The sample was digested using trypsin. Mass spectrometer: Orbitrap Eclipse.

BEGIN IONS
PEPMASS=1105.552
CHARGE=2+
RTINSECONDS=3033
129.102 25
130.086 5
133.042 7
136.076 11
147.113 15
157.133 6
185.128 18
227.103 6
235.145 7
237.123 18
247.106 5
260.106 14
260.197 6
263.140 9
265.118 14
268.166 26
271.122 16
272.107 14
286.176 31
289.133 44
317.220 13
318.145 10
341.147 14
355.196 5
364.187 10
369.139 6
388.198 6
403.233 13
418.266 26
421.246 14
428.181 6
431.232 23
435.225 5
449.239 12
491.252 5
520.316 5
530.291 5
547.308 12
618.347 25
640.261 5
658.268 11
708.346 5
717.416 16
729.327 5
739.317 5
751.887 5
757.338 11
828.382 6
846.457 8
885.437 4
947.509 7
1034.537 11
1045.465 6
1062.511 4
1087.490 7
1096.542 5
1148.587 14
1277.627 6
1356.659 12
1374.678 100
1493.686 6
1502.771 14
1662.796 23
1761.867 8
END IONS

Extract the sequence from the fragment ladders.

Precursor m/z 1105.552 at 2+ works out to 2209.089 Da neutral mass.

y series (read from the C-terminus; start 19.018, water plus a proton):
y1 147.113: +128.095 = K
y2 260.197: +113.084 = L/I
y3 317.220: +57.023 = G
y4 418.266: +101.046 = T
y5 547.308: +129.042 = E
y6 618.347: +71.039 = A
y7 717.416: +99.069 = V
y8 846.457: +129.041 = E
y9 947.509: +101.052 = T
y10 1034.537: +87.028 = S
y11 1148.587: +114.050 = N
y12 1277.627: +129.040 = E
y13 1374.678: +97.051 = P
y14 1502.771: +128.093 = K
y15 1662.796: +160.025 = C(+57.02)
y16 1761.867: +99.071 = V
The last y ion falls 448.23 short of MH+, which corresponds to an open gap

Start at 1.007 (a proton) and follow the b series from the N-terminus:
b2 185.128: +184.121 = a gap (could be A + L/I, in either order)
b3 286.176: +101.048 = T
b4 449.239: +163.063 = Y
b6 708.346: +259.107 = a gap (could be C(+57.02) + V, or M + Q, in either order)
b(n) 1493.686: +785.340 = an open gap

Putting the steps together: {184.121}TYVC(+57.02)KPENSTEVAETGLK. This is not a full sequence. Each L may be isoleucine.

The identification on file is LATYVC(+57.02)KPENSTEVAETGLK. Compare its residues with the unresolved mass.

- LA: calculated 184.121, observed 184.121
The peptide's calculated mass is 2209.094 Da.

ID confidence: 0.99
Ions assigned:
| m/z | ion |
|---|---|
| 129.102 | y1-H2O |
| 130.086 | y1-NH3 |
| 133.042 | Imm-C(cam) |
| 136.076 | Imm-Y |
| 147.113 | y1 |
| 157.133 | a2 |
| 185.128 | b2 |
| 227.103 | int. PE |
| 235.145 | int. YV-CO |
| 237.123 | int. TY-CO |
| 247.106 | int. TY-H2O |
| 260.106 | int. VC(+57.02) |
| 260.197 | y2 |
| 263.140 | int. YV |
| 265.118 | int. TY |
| 268.166 | b3-H2O |
| 286.176 | b3 |
| 289.133 | int. C(+57.02)K |
| 317.220 | y3 |
| 341.147 | int. PEN |
| 355.196 | int. KPE |
| 364.187 | int. TYV |
| 388.198 | int. VC(+57.02)K |
| 418.266 | y4 |
| 421.246 | a4 |
| 431.232 | b4-H2O |
| 435.225 | int. ATYV |
| 449.239 | b4 |
| 530.291 | b5-H2O |
| 547.308 | y5 |
| 618.347 | y6 |
| 658.268 | int. PENSTE |
| 708.346 | b6 |
| 717.416 | y7 |
| 751.887 | y14++ |
| 846.457 | y8 |
| 947.509 | y9 |
| 1034.537 | y10 |
| 1096.542 | prec-H2O++ |
| 1148.587 | y11 |
| 1277.627 | y12 |
| 1356.659 | y13-H2O |
| 1374.678 | y13 |
| 1493.686 | b13 |
| 1502.771 | y14 |
| 1662.796 | y15 |
| 1761.867 | y16 |